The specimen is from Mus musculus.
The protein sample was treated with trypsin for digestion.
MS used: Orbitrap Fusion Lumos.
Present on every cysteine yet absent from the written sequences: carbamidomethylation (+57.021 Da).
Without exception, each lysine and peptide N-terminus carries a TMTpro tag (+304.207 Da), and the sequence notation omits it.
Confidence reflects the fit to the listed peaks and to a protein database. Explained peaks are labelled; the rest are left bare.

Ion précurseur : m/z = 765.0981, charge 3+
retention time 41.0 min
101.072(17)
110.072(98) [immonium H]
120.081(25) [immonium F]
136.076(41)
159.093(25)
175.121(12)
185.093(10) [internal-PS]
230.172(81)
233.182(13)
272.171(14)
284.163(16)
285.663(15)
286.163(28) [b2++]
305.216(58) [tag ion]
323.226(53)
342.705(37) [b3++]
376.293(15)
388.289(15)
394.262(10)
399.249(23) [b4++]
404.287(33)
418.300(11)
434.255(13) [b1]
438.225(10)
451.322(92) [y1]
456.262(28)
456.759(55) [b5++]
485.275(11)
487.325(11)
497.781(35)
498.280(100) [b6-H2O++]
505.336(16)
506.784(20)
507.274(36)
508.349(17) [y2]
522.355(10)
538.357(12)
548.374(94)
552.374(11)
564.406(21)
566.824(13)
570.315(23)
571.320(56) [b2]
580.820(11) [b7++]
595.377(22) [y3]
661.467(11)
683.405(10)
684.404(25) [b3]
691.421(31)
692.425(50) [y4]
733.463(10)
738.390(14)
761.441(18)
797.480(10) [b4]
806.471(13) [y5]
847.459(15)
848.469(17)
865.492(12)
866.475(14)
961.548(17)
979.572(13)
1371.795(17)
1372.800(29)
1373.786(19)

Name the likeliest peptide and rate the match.
  EHIIDTFVVENPSGK | 99%

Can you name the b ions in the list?
b1, b2, b3, b4, b5 and b7.

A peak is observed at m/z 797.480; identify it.
The peak at m/z 797.480 is the ion b4, which here means the first 4 residues (EHII), charge 1+.